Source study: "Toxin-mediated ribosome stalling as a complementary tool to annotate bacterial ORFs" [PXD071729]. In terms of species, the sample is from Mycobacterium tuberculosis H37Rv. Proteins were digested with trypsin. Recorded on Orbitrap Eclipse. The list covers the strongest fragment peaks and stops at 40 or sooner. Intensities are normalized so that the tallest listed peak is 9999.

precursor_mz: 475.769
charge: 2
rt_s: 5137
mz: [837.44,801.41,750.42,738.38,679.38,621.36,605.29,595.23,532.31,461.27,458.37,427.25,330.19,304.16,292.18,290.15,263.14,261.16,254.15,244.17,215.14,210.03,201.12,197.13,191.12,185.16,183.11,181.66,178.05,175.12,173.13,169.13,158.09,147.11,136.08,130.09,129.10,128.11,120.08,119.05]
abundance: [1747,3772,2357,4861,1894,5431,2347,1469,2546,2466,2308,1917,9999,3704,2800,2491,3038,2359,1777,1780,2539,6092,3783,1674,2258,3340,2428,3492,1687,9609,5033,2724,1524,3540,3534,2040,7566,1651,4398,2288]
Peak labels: y1 +K 147.11, y2 +N 261.16, y4 +SL 461.27, y5 +A 532.31, y6 +F 679.38, y7 +A 750.42, b2 +VT 201.12, y1-H2O 129.10, y1-NH3 130.09, b2-H2O 183.11, b3-H2O 254.15, a2 173.13, a3 244.17, imm. F 120.08
Interpretation: VTAFASLNK
Reliability: confident, 99%
Alternative assignments: -
Monoisotopic mass: 949.5233 Da | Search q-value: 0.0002 | Source protein: Chromosomal replication initiator protein DnaA (dnaA, P9WNW3) | Residues: 379-387 | Species: Mycobacterium tuberculosis | Observed mass: 949.523 Da